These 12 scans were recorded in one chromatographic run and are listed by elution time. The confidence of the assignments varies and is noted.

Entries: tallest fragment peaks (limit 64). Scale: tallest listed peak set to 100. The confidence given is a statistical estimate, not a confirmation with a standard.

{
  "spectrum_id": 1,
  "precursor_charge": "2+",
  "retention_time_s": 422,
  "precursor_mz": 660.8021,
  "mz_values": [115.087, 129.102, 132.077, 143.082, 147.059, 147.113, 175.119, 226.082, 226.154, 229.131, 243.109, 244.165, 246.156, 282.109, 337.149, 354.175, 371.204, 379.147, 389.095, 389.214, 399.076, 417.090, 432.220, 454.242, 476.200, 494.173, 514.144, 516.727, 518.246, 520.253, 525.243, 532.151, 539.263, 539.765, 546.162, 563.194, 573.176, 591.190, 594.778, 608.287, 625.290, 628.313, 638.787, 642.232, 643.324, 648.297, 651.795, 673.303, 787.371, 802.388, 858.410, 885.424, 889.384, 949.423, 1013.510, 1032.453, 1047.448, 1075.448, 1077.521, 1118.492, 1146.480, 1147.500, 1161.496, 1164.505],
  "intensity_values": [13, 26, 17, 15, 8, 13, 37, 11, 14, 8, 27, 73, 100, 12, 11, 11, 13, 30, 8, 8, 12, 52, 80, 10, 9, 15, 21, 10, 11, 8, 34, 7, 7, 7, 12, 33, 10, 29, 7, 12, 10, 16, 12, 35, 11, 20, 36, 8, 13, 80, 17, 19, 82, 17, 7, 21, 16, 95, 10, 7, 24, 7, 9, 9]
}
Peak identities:
  175.119 y1 +R
  246.156 y2 +A
  432.220 y4 +GE
  648.297 y6 +TD
  525.243 y9++ +C[Propionamide]AR
  625.290 y11++ +AE
  143.082 b2 +AA
  673.303 b6
  889.384 b8 +TD
  1075.448 b10 +GE
  1146.480 b11 +A
  229.131 y2-NH3
  787.371 y7-NH3
  858.410 y8-NH3
  1032.453 y9-NH3
  516.727 y9-NH3++
  1161.496 y10-NH3
  115.087 a2
  1047.448 a10
  1118.492 a11
  651.795 precursor-H2O++
Best candidate: AAEC[Propionamide]ARTDGEAR
Chance of being right: 75%
Other contenders: other, probability 25%

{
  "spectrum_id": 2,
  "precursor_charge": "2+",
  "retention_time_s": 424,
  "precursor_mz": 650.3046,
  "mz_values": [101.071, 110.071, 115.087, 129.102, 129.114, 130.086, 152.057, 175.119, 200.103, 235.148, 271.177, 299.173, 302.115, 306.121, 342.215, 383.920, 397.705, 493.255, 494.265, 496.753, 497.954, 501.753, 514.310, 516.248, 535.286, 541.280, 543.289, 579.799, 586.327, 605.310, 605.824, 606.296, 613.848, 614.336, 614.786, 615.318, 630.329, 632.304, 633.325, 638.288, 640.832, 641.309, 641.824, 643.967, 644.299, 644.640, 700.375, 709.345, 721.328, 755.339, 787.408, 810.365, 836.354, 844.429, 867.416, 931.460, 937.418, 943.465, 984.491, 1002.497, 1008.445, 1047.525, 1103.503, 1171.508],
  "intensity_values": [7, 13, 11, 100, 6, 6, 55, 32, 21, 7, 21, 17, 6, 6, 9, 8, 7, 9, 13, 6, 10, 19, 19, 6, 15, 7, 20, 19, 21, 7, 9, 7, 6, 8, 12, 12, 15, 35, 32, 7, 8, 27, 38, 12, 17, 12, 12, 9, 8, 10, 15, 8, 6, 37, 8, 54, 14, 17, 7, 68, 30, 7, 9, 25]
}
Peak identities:
  175.119 y1 +R
  606.296 y4 +EC[Propionamide]K
  721.328 y5 +D
  836.354 y6 +D
  937.418 y7 +T
  1008.445 y8 +A
  1171.508 y9 +Y
  641.309 precursor-H2O++
  129.114 imm. R
Best candidate: KYATDDEC[Propionamide]KR
Chance of being right: 35%
Other contenders: other, probability 65%

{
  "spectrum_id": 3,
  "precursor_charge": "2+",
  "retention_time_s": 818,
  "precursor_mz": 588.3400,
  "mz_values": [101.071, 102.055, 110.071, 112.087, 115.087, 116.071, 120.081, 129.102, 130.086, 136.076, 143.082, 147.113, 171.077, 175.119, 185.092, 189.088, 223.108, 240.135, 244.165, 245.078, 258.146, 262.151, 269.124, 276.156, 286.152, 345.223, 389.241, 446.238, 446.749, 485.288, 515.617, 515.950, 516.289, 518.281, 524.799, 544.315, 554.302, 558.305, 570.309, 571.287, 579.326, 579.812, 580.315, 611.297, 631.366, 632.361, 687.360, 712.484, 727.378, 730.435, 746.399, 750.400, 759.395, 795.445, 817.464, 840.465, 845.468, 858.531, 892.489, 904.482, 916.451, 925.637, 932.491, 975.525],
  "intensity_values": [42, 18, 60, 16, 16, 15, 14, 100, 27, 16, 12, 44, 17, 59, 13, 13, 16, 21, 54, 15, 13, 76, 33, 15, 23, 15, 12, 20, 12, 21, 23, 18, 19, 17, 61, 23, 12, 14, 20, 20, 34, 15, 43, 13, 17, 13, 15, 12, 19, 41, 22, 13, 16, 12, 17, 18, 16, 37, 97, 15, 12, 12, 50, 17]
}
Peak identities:
  147.113 y1 +K
  276.156 y2 +E
  389.241 y3 +L
  518.281 y4 +E
  631.366 y5 +I
  730.435 y6 +V
  858.531 y7 +K
  189.088 b2 +ST
  544.315 b5 +QKV
  129.102 y1-H2O
  130.086 y1-NH3
  258.146 y2-H2O
  485.288 y8-NH3++
  171.077 b2-H2O
  579.326 precursor-NH3++
  101.071 imm. Q
  102.055 imm. E
Best candidate: STQKVIELEK with an M+1 precursor
Chance of being right: 99%
Formula: C51H91N13O18
Protein's organism: Akkermansia muciniphila
Stretches of unproven order: S1-T2

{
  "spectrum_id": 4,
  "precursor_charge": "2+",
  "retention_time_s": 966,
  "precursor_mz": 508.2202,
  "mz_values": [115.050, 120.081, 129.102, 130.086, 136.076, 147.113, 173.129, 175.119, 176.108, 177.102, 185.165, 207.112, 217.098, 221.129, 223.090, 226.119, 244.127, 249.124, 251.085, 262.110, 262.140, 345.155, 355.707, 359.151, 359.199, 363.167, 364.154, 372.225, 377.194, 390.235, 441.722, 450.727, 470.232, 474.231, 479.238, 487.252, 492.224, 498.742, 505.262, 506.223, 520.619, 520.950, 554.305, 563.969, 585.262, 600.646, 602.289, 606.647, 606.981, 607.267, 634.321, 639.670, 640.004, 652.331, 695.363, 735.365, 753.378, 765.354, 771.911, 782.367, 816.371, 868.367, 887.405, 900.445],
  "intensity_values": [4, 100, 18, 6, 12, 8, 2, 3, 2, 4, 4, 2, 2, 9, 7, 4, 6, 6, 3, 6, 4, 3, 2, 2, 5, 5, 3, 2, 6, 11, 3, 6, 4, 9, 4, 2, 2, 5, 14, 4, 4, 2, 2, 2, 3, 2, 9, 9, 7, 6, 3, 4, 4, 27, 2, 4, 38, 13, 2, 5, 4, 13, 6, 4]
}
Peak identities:
  175.119 y1 +R
  359.199 y3 +SP
  474.231 y4 +D
  602.289 y5 +Q
  765.354 y6 +Y
  868.367 y7 +C
  251.085 b2 +FC
  585.262 y5-NH3
  223.090 a2
  120.081 imm. F
  136.076 imm. Y
Best candidate: FCYQDSPR
Chance of being right: 99%
Formula: C44H62N12O14S
Protein's organism: Akkermansia muciniphila
Stretches of unproven order: S6-P7

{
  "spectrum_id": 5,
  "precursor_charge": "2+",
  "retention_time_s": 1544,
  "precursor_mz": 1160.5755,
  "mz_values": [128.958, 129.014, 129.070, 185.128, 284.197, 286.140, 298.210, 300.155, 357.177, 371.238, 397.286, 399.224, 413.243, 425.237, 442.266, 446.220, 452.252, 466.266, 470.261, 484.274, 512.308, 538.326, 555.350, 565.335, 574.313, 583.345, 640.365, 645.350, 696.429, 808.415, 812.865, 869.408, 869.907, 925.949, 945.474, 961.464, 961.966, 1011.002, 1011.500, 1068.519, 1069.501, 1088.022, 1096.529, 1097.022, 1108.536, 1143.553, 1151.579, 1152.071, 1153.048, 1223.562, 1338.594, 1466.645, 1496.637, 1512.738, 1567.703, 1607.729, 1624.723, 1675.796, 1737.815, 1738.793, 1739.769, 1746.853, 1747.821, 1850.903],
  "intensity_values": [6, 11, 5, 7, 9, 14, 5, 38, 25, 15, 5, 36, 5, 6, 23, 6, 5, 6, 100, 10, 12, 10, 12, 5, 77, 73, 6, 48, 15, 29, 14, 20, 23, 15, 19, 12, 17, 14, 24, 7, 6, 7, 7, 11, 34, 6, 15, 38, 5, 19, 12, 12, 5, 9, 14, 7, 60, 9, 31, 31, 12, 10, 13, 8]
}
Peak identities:
  574.313 y4
  645.350 y5 +A
  808.415 y6 +Y
  945.474 y7 +H
  1108.536 y8 +Y
  1223.562 y9 +D
  1338.594 y10 +D
  1466.645 y11 +Q
  1567.703 y12 +T
  1624.723 y13 +G
  812.865 y13++
  1737.815 y14 +I
  869.408 y14++
  1850.903 y15 +I
  925.949 y15++
  961.464 y16++ +A
  1011.002 y17++ +V
  1068.519 y18++ +D
  185.128 b2 +LA
  300.155 b3 +D
  399.224 b4 +V
  470.261 b5 +A
  583.345 b6 +I
  696.429 b7 +I
  1512.738 b14
  1675.796 b15 +Y
  1746.853 b16 +A
  452.252 b5-H2O
  565.335 b6-H2O
  442.266 a5
  555.350 a6
  1151.579 precursor-H2O++
  1152.071 precursor-NH3++
  284.197 int. VAI
  286.140 int. ADV
  357.177 int. ADVA
  869.907 y14++ isotope
  961.966 y16++ isotope
  1011.500 y17++ isotope
Best candidate: LADVAIIGTQDDYHYAPC[Propionamide]RK
Chance of being right: 70%
Other contenders: other, probability 30%

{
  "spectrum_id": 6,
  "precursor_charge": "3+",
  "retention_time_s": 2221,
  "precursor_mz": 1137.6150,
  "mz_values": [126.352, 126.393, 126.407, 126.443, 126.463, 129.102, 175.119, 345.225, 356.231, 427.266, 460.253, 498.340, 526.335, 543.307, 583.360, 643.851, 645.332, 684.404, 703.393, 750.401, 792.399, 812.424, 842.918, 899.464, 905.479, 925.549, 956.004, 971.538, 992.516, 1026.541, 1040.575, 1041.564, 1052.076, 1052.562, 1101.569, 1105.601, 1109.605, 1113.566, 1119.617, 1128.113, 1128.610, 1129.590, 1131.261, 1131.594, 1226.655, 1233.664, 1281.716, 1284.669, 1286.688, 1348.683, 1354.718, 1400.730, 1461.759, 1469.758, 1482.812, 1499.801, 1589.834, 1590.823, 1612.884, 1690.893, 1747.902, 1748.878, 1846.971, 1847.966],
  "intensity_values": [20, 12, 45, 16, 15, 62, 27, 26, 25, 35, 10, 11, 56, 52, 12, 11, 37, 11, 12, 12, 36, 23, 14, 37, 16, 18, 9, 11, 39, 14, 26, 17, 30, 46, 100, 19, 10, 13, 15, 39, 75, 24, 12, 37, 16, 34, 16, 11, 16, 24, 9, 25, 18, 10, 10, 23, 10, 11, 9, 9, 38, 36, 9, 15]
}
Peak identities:
  175.119 y1 +R
  703.393 y5
  1101.569 y9
  1286.688 y11 +GK
  643.851 y11++
  1400.730 y12 +N
  1499.801 y13 +V
  750.401 y13++
  1612.884 y14 +I
  543.307 b5
  1026.541 b10
  1113.566 b11 +S
  1226.655 b12 +I
  1354.718 b13 +Q
  842.918 b16++ +DSQ
  899.464 b17++ +L
  956.004 b18++ +I
  1131.261 precursor-H2O+++
  1131.594 precursor-NH3+++
Best candidate: RLCGIPGDTLSIQDSQLIVNGKPATEWTIQR with an M+1 precursor
Chance of being right: 90%
Formula: C148H245N43O47S
Protein's organism: Akkermansia muciniphila
Stretches of unproven order: R1-I5, P6-L10, D14-Q16, G21-K22, P23-E26, W27-Q30

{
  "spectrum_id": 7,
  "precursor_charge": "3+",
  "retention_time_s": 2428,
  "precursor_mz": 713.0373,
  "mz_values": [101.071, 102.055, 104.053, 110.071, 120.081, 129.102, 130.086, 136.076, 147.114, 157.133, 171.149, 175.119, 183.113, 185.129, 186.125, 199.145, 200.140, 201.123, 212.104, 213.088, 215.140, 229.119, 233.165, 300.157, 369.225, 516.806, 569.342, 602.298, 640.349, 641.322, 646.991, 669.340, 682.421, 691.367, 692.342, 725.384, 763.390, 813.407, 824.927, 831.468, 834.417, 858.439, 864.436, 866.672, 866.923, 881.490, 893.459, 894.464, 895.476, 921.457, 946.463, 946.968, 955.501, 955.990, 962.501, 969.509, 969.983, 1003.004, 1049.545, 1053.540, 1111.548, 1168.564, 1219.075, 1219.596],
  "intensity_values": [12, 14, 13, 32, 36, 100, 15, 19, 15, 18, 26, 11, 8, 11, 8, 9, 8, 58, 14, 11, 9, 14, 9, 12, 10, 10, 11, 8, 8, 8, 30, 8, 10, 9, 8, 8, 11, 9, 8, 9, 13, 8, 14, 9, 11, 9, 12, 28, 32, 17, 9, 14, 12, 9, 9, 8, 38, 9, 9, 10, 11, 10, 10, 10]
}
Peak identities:
  175.119 y1 +R
  692.342 y6
  834.417 y8 +AA
  1049.545 y10 +SK
  725.384 y14++
  864.436 y16++ +YN[Deamidated]
  921.457 y17++ +N
  969.983 y18++ +P
  646.991 y18+++
  199.145 b2 +VV
  171.149 a2
  102.055 imm. E
  104.053 imm. M
  136.076 imm. Y
Best candidate: VVPNYN[Deamidated]LMGVSKAALEACTR
Chance of being right: 75%
Other contenders: VVPN[Deamidated]YNLMGVSKAALEACTR, probability 5%; other, probability 20%
Localization is not certain.
Protein's organism: Akkermansia muciniphila

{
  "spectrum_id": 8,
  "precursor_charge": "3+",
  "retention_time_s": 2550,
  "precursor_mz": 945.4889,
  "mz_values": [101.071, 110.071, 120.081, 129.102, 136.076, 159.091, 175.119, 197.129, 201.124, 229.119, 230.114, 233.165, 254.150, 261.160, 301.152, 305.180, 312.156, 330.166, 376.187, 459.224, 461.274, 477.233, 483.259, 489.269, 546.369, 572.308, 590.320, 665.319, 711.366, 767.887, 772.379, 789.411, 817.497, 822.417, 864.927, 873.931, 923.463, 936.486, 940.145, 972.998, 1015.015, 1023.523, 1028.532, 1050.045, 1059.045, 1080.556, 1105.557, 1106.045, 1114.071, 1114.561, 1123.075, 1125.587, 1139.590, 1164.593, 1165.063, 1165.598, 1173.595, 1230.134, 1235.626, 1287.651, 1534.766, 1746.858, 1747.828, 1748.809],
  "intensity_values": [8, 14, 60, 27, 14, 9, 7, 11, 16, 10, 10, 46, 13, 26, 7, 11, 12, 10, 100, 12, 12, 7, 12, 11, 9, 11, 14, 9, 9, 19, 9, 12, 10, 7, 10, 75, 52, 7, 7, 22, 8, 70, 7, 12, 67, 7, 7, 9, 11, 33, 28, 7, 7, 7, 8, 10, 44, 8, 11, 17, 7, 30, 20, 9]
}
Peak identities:
  305.180 y3 +TGK
  546.369 y5 +KL
  817.497 y7 +RD
  1235.626 y10 +EC[Propionamide]D
  1534.766 y12 +WL
  767.887 y12++
  1746.858 y14 +PD
  873.931 y14++
  923.463 y15++ +V
  972.998 y16++ +V
  1023.523 y17++ +T
  1059.045 y18++ +A
  1123.075 y19++ +Q
  1173.595 y20++ +T
  1230.134 y21++ +L
  1287.651 y22++ +D
  261.160 b2 +FL
  376.187 b3 +D
  489.269 b4 +L
  590.320 b5 +T
  789.411 b7 +QA
  129.102 y1-H2O
  201.124 y4-NH3++
  864.927 y14-H2O++
  1015.015 y17-NH3++
  1050.045 y18-H2O++
  1114.071 y19-H2O++
  1114.561 y19-NH3++
  1164.593 y20-H2O++
  1165.063 y20-NH3++
  572.308 b5-H2O
  772.379 b7-NH3
  233.165 a2
  461.274 a4
  197.129 int. VP
  229.119 int. LD
  230.114 int. TQ
  301.152 int. TQA
  312.156 int. VPD
  330.166 int. DLT
  101.071 imm. Q
  120.081 imm. F
  159.091 imm. W
Best candidate: FLDLTQATVVPDWLEC[Propionamide]DRDKLTGK
Chance of being right: 70%
Other contenders: other, probability 30%

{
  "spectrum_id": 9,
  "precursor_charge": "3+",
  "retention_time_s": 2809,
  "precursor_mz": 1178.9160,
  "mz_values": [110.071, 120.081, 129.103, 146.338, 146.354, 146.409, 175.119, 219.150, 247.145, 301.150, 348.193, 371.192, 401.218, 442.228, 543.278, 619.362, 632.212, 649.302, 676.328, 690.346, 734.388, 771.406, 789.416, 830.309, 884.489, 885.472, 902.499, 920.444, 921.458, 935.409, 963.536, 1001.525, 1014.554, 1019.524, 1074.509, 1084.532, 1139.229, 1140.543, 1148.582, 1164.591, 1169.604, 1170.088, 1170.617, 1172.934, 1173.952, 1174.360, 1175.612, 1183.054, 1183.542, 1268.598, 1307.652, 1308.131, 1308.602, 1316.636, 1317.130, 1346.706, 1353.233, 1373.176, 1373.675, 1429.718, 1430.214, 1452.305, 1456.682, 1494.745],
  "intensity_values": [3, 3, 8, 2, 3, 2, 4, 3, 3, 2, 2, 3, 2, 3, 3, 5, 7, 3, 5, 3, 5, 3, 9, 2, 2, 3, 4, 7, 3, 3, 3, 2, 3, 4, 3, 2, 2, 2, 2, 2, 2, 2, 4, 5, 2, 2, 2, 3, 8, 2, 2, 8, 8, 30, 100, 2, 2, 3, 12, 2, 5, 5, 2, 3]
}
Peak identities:
  175.119 y1 +R
  619.362 y5
  734.388 y6 +D
  920.444 y8 +AD
  1019.524 y9 +V
  1346.706 y12 +AQK
  1074.509 y19++
  1183.542 y21++ +SM
  1268.598 y23++ +GL
  1317.130 y24++ +P
  1373.675 y25++ +I
  1430.214 y26++ +L
  1494.745 y27++ +E
  247.145 b2 +VF
  348.193 b3 +T
  676.328 b6 +AQE
  789.416 b7 +L
  902.499 b8 +I
  1308.131 b24++
  1001.525 y9-H2O
  1308.602 y24-NH3++
  401.218 b4-H2O
  771.406 b7-H2O
  884.489 b8-H2O
  885.472 b8-NH3
  219.150 a2
  301.150 int. TAQ
  371.192 int. QEL
  649.302 int. PGLSMY
  120.081 imm. F
Best candidate: VFTAQELIPGLSMYN[Deamidated]GDTYSAQKVADDVTMIR
Chance of being right: 75%
Other contenders: other, probability 25%

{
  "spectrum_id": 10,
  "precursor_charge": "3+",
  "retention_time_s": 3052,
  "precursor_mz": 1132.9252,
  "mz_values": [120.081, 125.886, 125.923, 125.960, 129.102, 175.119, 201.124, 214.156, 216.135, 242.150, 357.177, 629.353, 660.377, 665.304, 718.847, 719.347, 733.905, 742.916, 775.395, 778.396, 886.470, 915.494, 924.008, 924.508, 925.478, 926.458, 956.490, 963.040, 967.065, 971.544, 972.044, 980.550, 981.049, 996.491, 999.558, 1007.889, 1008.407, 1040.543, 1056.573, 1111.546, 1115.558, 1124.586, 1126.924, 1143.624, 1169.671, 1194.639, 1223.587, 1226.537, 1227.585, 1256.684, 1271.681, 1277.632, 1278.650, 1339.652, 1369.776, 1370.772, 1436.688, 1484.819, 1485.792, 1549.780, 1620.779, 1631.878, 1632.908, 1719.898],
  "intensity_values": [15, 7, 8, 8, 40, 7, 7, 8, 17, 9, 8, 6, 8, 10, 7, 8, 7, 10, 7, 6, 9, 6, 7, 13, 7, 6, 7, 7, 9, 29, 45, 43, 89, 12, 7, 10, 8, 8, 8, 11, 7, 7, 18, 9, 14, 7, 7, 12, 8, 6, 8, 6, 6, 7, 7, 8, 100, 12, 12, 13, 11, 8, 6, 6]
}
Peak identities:
  175.119 y1 +R
  665.304 y6
  778.396 y7 +L
  996.491 y9 +AF
  1226.537 y11 +DD
  1339.652 y12 +L
  1436.688 y13 +P
  718.847 y13++
  1549.780 y14 +L
  775.395 y14++
  956.490 y17++ +FSK
  242.150 b2 +QL
  660.377 b5 +VRY
  886.470 b7 +PE
  999.558 b8 +L
  1056.573 b9 +G
  1169.671 b10 +I
  1256.684 b11 +S
  1369.776 b12 +L
  1484.819 b13 +D
  742.916 b13++
  1631.878 b14 +F
  924.008 b16++ +SK
  980.550 b17++ +L
  733.905 b13-H2O++
  915.494 b16-NH3++
  971.544 b17-H2O++
  972.044 b17-NH3++
  214.156 a2
  1126.924 precursor-NH3+++
  201.124 int. IS
  216.135 int. SK
  120.081 imm. F
  719.347 y13++ isotope
  924.508 b16++ isotope
  981.049 b17++ isotope
  1370.772 b12 isotope
Best candidate: QLVRYPELGISLDFSKLPLDDAFLSSMQGR with an M+1 precursor
Chance of being right: 35%
Other contenders: other, probability 65%

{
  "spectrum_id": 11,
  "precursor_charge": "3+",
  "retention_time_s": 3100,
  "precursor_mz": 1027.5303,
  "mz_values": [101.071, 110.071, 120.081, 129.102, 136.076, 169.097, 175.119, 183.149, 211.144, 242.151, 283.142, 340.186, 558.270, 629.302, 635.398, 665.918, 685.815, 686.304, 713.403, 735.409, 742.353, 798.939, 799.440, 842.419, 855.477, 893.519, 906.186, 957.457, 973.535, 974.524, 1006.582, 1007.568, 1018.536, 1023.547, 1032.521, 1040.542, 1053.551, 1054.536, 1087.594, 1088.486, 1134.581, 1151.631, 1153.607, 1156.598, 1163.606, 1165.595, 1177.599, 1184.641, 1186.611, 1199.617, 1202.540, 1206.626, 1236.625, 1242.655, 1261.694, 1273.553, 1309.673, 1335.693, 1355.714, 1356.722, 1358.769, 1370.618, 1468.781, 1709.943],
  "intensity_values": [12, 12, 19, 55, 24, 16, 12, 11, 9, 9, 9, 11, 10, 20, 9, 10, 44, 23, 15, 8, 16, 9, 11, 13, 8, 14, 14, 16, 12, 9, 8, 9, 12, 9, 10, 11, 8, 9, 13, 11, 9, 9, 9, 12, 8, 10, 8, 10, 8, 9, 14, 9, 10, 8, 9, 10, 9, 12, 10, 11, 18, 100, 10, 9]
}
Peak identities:
  175.119 y1 +R
  558.270 y4 +YYG
  629.302 y5 +A
  842.419 y7 +NV
  957.457 y8 +D
  1088.486 y9 +M
  1202.540 y10 +N
  1273.553 y11 +A
  1370.618 y12 +P
  685.815 y12++
  742.353 y13++ +L
  893.519 b8
  1355.714 b12
  798.939 b14++ +LQ
  1709.943 b15 +L
  855.477 b15++
  1053.551 b19-NH3++
  283.142 int. PAN
  340.186 int. PLE
  101.071 imm. Q
  136.076 imm. Y
  799.440 b14++ isotope
  1356.722 b12 isotope
Best candidate: GNPLELLRLGYELQLPANMDNVAYYGR with an M+1 precursor
Chance of being right: 90%
Formula: C138H215N37O41S
Protein's organism: Akkermansia muciniphila
Stretches of unproven order: G1-R8, L9-E12, L13-Q14, N21-V22, Y24-G26

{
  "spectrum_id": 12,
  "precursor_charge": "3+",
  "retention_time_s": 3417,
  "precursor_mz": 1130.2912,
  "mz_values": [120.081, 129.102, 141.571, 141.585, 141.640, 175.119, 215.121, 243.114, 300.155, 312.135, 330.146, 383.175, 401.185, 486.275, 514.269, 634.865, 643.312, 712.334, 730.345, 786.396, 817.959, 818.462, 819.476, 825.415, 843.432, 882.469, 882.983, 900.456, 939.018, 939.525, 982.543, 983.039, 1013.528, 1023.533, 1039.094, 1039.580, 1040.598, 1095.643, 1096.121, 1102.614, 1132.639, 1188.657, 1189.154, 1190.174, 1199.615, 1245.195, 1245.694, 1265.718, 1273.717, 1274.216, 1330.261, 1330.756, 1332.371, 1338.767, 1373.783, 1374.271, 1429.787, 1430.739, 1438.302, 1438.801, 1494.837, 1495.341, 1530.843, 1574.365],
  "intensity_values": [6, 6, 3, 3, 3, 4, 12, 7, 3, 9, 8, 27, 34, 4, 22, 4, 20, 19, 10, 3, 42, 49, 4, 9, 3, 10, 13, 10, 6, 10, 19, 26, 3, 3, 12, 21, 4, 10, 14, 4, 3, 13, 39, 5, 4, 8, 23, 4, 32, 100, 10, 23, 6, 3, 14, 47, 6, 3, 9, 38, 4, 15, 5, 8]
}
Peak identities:
  175.119 y1 +R
  634.865 y10++
  817.959 y14++
  882.469 y15++ +E
  939.018 y16++ +I
  982.543 y17++ +S
  1039.094 y18++ +L
  1095.643 y19++ +L
  1188.657 y21++ +DA
  1245.195 y22++ +L
  1273.717 y23++ +G
  1330.261 y24++ +L
  1373.783 y25++ +S
  1438.302 y26++ +E
  1494.837 y27++ +L
  243.114 b2 +[Delta:H(2)C(2)]-CL
  330.146 b3 +S
  401.185 b4 +A
  514.269 b5 +L
  643.312 b6 +E
  730.345 b7 +S
  843.432 b8 +L
  900.456 b9 +G
  1013.528 b10 +L
  1199.615 b12 +DA
  1429.787 y26-NH3++
  312.135 b3-H2O
  383.175 b4-H2O
  712.334 b7-H2O
  825.415 b8-H2O
  215.121 a2
  486.275 a5
  300.155 int. LDA
  818.462 y14++ isotope
  939.525 y16++ isotope
  983.039 y17++ isotope
  1245.694 y22++ isotope
  1330.756 y24++ isotope
Best candidate: [Delta:H(2)C(2)]-CLSALESLGLDALLSIEPPTAPWRGKVEQIR
Chance of being right: 85%
Other contenders: other, probability 15%
Protein's organism: Akkermansia muciniphila
Stretches of unproven order: C1-L2, D11-A12, P18-A21, P22-I30

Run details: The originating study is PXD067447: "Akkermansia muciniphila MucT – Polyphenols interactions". In terms of species, the sample is from Akkermansia muciniphila ATCC BAA-835. Recorded for this sample: strain: MucT (ATCC BAA-835); material: cells; medium: basal medium; treatment: vehicle control; time: 12 h. The peptides come from proteins digested with trypsin. Instrument = Orbitrap Exploris 480; fragmentation = HCD.